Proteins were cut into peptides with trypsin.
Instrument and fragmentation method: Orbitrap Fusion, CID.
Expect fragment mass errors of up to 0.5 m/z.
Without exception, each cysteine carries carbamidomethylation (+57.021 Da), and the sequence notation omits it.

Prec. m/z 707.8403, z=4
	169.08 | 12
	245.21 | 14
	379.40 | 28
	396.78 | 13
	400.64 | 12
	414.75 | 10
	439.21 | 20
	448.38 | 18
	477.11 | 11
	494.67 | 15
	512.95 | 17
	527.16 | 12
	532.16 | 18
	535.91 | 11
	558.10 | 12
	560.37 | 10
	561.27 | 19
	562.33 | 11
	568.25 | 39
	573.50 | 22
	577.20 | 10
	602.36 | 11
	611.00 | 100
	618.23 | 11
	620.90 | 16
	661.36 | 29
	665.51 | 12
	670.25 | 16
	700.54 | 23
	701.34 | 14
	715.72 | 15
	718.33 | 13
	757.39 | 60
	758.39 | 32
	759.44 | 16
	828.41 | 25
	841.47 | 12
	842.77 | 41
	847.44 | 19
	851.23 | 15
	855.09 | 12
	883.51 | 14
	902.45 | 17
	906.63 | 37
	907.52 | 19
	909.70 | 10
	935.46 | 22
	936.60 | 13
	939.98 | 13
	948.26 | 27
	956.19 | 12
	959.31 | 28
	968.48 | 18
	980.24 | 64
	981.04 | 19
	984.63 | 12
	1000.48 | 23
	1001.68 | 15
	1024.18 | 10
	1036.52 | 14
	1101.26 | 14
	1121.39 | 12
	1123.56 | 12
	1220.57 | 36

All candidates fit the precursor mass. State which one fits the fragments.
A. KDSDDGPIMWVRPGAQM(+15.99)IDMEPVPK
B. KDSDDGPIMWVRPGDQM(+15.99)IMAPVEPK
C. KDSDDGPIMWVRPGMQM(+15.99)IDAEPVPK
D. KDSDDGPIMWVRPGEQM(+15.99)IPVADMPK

KDSDDGPIMWVRPGEQM(+15.99)IPVADMPK (D).

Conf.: secure, 98%
Peak labels:
m/z 379.40: y(7)²⁺
m/z 414.75: b(8)²⁺
m/z 561.27: y(5)
m/z 573.50: y(10)²⁺ or b(10)²⁺
m/z 618.23: b(6)
m/z 757.39: y(7)
m/z 758.39: y(7) 13C
m/z 828.41: b(8)
m/z 842.77: y(15)²⁺ or b(15)²⁺
m/z 906.63: b(16)²⁺
m/z 935.46: y(16)²⁺
m/z 980.24: b(17)²⁺
m/z 1000.48: y(9)-NH3
m/z 1036.52: b(18)²⁺